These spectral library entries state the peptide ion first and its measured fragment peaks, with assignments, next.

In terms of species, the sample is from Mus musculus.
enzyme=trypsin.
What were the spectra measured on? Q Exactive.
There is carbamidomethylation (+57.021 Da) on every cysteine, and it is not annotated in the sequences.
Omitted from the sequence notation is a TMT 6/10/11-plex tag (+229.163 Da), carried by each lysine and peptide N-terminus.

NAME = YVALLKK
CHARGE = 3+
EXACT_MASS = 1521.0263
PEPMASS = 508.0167
M/Z  RA  ion
102.055  38
110.072  264
120.081  149
136.076  63  Y immonium
156.123  32
159.092  46
173.150  34
175.119  123
175.156  49
176.160  52
182.084  55
188.160  83
229.167  43
230.170  878  whole tag
262.151  35
298.174  37
315.261  41
324.701  33
331.218  33
343.254  58
365.238  116  a1+
376.276  298  y1+
386.260  43
393.234  207  b1+
423.810  81  y3++
444.302  48
457.298  35
459.279  32
464.306  37  a2+
480.361  54
486.665  250
492.302  122  b2+
515.342  41
515.873  192  y5++
539.341  42
558.367  32
563.340  157  b3+
565.409  205  y6++
573.888  60  b6++
576.410  80
582.896  63
595.341  44
646.320  44
646.939  206
650.931  41
652.433  39
673.946  39
676.425  149  b4+
681.947  39
682.460  469
682.960  1000
688.494  34
719.429  55
733.535  69  y2+
789.509  83  b5+
802.576  34
846.620  60  y3+
873.616  55
875.617  34
959.696  35  y4+
972.682  45
974.691  38
989.638  35
1030.735  43  y5+
$$$$
Chance of being right: 99%

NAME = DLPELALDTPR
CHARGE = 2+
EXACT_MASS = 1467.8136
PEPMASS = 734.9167
M/Z  RA  ion
110.072  83
112.088  64  R-NH3 immonium
115.087  60
120.081  163
136.076  204
140.081  58
158.093  92  y1-NH3+
175.119  391  y1+
176.160  54
188.159  60
227.103  81  int. PE
230.170  638  whole tag
246.156  56
255.145  314  y2-NH3+
272.172  233  y2+
273.212  129
276.166  98
315.260  60
329.193  351
340.187  63  int. LPE
343.255  84
345.197  947  b1+
355.207  69  y3-H2O+
356.192  61  y3-NH3+
373.220  1000  y3+
376.275  218
393.235  107
399.234  59
411.224  50  int. PELA
430.287  330  a2+
434.752  50
458.282  598  b2+
473.332  89
475.344  51
506.321  100
530.802  51
601.335  52  y5+
607.369  88
635.361  574
639.334  74  int. PELALD
656.384  53  a4+
672.370  70  y6+
684.377  352  b4+
706.425  51
712.903  230
713.391  121
725.404  106
725.908  203  prec-H2O++
749.378  50
751.345  60
770.460  58
785.452  164  y7+
797.460  238  b5+
868.504  273  b6+
981.599  94
1011.547  582  y9+
1096.609  555  b8+
1124.633  317  y10+
1197.658  81  b9+
1239.662  80
1293.668  52
1294.686  61
1310.697  206
1311.695  419
$$$$
Chance of being right: 99%

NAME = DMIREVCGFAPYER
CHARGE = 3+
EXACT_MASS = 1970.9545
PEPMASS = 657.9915
M/Z  RA  ion
102.055  116  E immonium
110.072  510
112.087  71  R-NH3 immonium
116.071  71
120.081  249  F immonium
136.076  157  Y immonium
158.096  143
159.092  88
169.097  71
169.134  116
175.119  448  y1+
197.128  119
230.170  1000  whole tag
233.128  74
301.244  161
329.239  316
345.195  81  b1+
376.276  547
400.275  89
423.737  76
442.321  96
446.740  432
447.311  340
473.331  274
476.235  85  b2+
489.361  113
495.266  114
530.804  189
544.800  196
547.246  84  y4-NH3+
560.398  357
564.275  95  y4+
570.364  72
586.381  145
587.346  72
589.318  92  b3+
595.796  146  b8++
601.778  309
626.370  65
635.316  72  y5+
651.380  65
652.023  66
655.332  161
669.330  179  b9++
690.845  88
704.848  252  b10++
728.396  82  b4-NH3+
730.352  76
755.414  274
814.387  166  y13++
839.400  116  y7+
857.440  145  b5-NH3+
871.497  81
872.518  130
892.479  119
899.434  76  b13++
907.922  99
908.914  127
909.429  81
985.550  138
999.435  115  y8+
1045.459  89
1156.645  72
1202.558  132
$$$$
Chance of being right: 99%

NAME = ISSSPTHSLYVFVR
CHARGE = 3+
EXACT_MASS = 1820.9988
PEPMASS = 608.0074
M/Z  RA  ion
102.055  55
110.072  1000  H immonium
120.081  145  F immonium
136.076  137  Y immonium
158.093  56  y1-NH3+
167.093  45
169.134  46
175.119  256  y1+
183.149  84
188.160  48
197.129  56
230.170  490  whole tag
232.140  88
237.168  54
277.162  52
288.203  67
310.212  43
315.260  56  a1+
331.220  79
341.182  53
343.255  91  b1+
364.188  41  int. SLY
376.276  226
377.238  41
400.277  56
425.262  46
430.287  48  b2+
433.297  42
446.740  167
470.257  47  b7++
473.331  301
482.218  110
495.269  59
504.768  93  b8-H2O++
513.772  56  b8++
517.318  65  b3+
530.805  109
541.355  43
544.800  187
586.338  75  b4-H2O+
586.705  65
601.342  144
602.008  59  prec-H2O+++
604.352  207  b4+
612.393  92
657.887  42
670.386  58
683.394  134  y5+
699.405  80
740.452  187
755.414  111
758.423  56
759.441  44
774.460  58  a6+
784.443  84  b6-H2O+
796.475  115  y6+
802.452  163  b6+
832.929  50
833.447  59
846.490  63
883.506  211  y7+
892.473  90
943.540  221
1020.552  43
$$$$
Chance of being right: 99%